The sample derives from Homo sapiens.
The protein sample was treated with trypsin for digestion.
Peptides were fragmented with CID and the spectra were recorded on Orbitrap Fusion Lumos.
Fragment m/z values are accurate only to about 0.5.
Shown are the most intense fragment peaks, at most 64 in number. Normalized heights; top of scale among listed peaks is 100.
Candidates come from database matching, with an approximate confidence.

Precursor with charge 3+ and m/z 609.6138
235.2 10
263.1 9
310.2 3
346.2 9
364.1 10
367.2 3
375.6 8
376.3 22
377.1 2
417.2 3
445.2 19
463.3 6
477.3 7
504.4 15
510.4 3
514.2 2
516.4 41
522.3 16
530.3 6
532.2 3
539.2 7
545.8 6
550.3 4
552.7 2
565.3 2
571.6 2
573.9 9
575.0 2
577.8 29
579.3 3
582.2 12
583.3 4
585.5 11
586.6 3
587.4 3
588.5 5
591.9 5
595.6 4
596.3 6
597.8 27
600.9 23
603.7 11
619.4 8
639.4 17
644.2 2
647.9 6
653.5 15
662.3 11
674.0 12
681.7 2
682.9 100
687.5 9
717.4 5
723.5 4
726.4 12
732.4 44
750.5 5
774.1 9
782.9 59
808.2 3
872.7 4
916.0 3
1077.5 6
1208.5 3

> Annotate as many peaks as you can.
a2 = 235.2, b2 = 263.1, y3++ = 310.2, b3-H2O = 346.2, b3 = 364.1, b7-H2O++ or y4++ = 375.6, y1 = 376.3, b4-H2O = 445.2, b4 = 463.3, y2 = 504.4, y12-H2O+++ = 516.4, a5 or y12+++ = 522.3, b5-H2O = 532.2, b10++ = 539.2, b5 = 550.3, y3 = 619.4, y9++ = 639.4, b12-H2O++ = 653.5, b12++ = 662.3, y10-H2O++ = 674.0, y10++ = 682.9, b13++ = 726.4, y11++ = 732.4, y4 = 750.5, y12-H2O++ = 774.1, y12++ = 782.9, b10 = 1077.5, b11 = 1208.5

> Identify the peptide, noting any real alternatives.
DFTVSAM[Oxidation]HGDMDQK[TMT6plex] (near certain, 99%)